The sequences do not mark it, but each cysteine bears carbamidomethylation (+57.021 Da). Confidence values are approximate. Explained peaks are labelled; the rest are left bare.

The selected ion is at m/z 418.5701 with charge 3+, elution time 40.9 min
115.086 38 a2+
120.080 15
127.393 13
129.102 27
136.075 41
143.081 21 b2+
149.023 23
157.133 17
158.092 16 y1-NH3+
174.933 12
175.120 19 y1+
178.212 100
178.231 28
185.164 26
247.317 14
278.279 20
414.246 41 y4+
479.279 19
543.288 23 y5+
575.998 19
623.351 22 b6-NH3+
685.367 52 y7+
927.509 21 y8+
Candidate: AAALK[+114.0429]AAEAAPR
Estimated probability: 0.99
PTMs: a diglycine remnant of ubiquitin on K5 | Error: -0.2 ppm | Share of listed intensity explained: 40% | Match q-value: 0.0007 | Precursor neutral mass: 1252.688 Da | Order not shown by the fragments: A3-L4, A9-P11

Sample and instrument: Organism of origin: Homo sapiens. Cleavage enzyme: trypsin. The fragmentation method was HCD, and the measurements were made on Orbitrap Fusion Lumos.